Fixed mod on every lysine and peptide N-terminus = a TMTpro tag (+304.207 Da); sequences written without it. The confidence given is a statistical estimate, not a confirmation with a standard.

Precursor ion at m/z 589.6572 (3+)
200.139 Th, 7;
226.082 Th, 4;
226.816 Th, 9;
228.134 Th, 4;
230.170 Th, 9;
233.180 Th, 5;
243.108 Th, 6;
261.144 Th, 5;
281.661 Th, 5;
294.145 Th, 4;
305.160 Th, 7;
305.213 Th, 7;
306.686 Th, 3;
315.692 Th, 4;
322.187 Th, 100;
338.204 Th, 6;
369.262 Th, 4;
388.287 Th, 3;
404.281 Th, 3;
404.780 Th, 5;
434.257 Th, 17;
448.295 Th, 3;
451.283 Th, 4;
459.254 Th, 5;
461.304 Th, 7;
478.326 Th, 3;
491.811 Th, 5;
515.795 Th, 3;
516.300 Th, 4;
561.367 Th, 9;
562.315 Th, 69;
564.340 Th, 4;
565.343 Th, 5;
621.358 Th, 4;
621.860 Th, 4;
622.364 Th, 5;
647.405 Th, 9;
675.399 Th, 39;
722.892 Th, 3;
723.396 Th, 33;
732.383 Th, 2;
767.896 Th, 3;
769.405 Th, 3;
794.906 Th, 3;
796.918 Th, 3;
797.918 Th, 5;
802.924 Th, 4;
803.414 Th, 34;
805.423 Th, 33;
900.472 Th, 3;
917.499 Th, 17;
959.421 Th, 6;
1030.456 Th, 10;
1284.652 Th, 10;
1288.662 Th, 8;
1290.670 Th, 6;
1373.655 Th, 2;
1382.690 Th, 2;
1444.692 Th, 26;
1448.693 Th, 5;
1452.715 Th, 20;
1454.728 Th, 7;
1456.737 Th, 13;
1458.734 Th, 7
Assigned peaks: 305.160 [y_2-NH3]; 305.213 [tag ion]; 322.187 [y_2]; 369.262 [b_1^2]; 404.780 [b_2^2]; 448.295 [b_3^2]; 491.811 [b_4^2]; 565.343 [b_5^2]; 622.364 [b_6^2]; 723.396 [b_8^2]; 959.421 [y_8]; 1030.456 [y_9]
Candidate: KASSFNSDFR
P(correct): 0.90
PTMs: only the fixed ones; Chemical formula: C66[13C]14H125N17[15N]4O23; Theoretical neutral mass: 1765.9608 Da; Precursor error: -6.3 ppm; Bonds covered: 7 of 9; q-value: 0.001; Protein match: Putative formyltransferase (Bd1681, Q6MMF2); Location: 34-43; Measured neutral mass: 1765.950 Da

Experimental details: Sample source (organism): Bdellovibrio bacteriovorus HD100. Sample details: strain: HD100 and K-12 MG1655; material: cell pellet; genotype: wild type; medium: Ca/HEPES buffer. The sample was digested using trypsin. The mass spectrometer was Orbitrap Fusion Lumos.